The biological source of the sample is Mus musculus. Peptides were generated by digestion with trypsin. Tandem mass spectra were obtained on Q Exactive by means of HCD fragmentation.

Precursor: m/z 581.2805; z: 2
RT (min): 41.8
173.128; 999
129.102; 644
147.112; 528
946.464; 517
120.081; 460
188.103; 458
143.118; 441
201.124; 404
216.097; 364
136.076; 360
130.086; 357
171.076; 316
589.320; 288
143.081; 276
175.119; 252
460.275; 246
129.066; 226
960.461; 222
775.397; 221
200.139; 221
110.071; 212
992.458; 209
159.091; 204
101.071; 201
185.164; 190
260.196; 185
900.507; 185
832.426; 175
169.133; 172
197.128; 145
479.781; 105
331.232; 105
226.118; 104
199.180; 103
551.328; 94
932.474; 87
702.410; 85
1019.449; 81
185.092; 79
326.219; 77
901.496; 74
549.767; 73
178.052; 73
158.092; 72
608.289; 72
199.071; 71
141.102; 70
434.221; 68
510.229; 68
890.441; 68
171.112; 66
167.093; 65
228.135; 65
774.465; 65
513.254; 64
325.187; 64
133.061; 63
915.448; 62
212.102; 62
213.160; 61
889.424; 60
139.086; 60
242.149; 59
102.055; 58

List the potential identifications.
- NTGNWEEALK (prob. 99%)

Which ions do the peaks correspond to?
imm E (102.055), y1-H2O (129.102), y1-NH3 (130.086), y1 (147.112), imm W (159.091), a2 (188.103), b2-NH3 (199.071), b2 (216.097), y2 (260.196), y3 (331.232), y4 (460.275), y5 (589.320), y6 (775.397), y8 (946.464)

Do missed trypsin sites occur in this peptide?
No site was missed.

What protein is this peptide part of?
tRNA methyltransferase 10 homolog C (Trmt10c, Q3UFY8), residues 360 to 369.